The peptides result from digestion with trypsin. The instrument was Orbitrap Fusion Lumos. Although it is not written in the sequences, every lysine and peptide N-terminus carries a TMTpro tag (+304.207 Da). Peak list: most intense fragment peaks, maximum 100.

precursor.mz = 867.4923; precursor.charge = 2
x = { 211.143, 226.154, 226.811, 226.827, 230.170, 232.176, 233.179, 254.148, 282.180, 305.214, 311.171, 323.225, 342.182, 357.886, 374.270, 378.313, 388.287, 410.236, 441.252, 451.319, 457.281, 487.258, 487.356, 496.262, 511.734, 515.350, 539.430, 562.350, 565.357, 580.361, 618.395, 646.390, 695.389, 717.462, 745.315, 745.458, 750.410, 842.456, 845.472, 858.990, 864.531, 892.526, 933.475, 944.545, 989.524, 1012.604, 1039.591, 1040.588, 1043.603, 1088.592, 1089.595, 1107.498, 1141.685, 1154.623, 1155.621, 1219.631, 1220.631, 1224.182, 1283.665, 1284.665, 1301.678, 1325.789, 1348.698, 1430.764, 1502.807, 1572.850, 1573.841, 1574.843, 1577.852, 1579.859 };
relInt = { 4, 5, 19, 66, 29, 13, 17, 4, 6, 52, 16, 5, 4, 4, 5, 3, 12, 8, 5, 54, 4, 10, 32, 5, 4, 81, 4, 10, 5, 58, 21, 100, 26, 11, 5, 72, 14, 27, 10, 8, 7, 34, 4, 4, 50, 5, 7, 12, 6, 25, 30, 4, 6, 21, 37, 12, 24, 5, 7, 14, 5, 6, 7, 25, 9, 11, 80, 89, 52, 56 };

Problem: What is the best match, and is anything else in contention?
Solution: PLMVFFDEK
Conf.: high

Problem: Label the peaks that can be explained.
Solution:
646.390	b_3
515.350	b_2
745.458	b_4
580.361	y_2
451.319	y_1
305.214	whole tag
989.524	y_5
892.526	b_5
487.356	a_2
1089.595	y_6 isotope
842.456	y_4
695.389	y_3
1088.592	y_6
618.395	a_3
1154.623	b_7
1219.631	y_7
717.462	a_4
562.350	y_2-18
1283.665	b_8
1039.591	b_6
864.531	a_5
374.270	a_1

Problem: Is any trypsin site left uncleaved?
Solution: Missed sites: 0.